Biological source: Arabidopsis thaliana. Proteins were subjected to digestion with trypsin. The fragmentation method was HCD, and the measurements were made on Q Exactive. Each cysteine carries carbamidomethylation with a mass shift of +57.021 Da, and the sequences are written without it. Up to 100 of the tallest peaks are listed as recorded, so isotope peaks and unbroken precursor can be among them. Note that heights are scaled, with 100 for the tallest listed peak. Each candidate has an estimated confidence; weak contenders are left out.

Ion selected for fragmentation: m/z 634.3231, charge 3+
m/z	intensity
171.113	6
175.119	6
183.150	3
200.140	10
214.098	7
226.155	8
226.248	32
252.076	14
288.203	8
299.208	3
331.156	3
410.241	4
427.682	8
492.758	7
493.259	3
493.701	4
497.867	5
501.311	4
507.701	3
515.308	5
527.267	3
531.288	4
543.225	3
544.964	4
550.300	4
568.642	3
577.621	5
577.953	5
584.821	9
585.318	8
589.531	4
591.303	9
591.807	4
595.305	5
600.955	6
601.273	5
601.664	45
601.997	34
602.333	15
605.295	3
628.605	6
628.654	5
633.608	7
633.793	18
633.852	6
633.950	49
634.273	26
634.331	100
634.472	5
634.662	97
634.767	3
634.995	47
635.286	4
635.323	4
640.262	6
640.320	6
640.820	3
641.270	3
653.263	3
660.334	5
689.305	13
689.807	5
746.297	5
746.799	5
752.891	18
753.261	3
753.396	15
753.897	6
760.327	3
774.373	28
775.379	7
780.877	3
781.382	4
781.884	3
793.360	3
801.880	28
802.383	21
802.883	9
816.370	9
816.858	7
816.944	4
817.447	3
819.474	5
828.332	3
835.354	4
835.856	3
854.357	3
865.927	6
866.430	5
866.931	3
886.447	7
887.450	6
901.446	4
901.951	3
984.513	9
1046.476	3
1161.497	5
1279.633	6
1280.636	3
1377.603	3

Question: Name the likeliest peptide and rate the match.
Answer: VAKPKPES(+79.97)PINENEIR
Reliability: 99%

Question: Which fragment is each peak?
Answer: [(171.11, "b2"), (175.12, "y1"), (200.14, "internal-AK"), (226.16, "internal-KP"), (288.20, "y2"), (299.21, "b3"), (410.24, "b8-H3PO4 2+"), (492.76, "y8 2+"), (493.26, "y8 2+ isotope"), (515.31, "b10-H3PO4 2+"), (527.27, "y9-H3PO4 2+"), (531.29, "y4"), (577.62, "y14 3+"), (577.95, "y14 3+ isotope"), (601.66, "p-H3PO4 3+"), (602.00, "p-H3PO4 3+ isotope"), (602.33, "p-H3PO4 3+ 2nd isotope"), (640.32, "y11-H3PO4 2+"), (640.82, "y11-H3PO4 2+ isotope"), (660.33, "y5"), (689.31, "y11 2+"), (689.81, "y11 2+ isotope"), (752.89, "y13-H3PO4 2+"), (753.40, "y13-H3PO4 2+ isotope"), (753.90, "y13-H3PO4 2+ 2nd isotope"), (774.37, "y6"), (775.38, "y6 isotope"), (793.36, "y13-NH3 2+"), (801.88, "y13 2+"), (802.38, "y13 2+ isotope"), (802.88, "y13 2+ 2nd isotope"), (816.94, "y14-H3PO4 2+"), (817.45, "y14-H3PO4 2+ isotope"), (819.47, "b8-H3PO4"), (865.93, "y14 2+"), (866.43, "y14 2+ isotope"), (866.93, "y14 2+ 2nd isotope"), (901.45, "y15 2+"), (901.95, "y15 2+ isotope"), (984.51, "y8"), (1279.63, "y11-H3PO4"), (1280.64, "y11-H3PO4 isotope"), (1377.60, "y11")]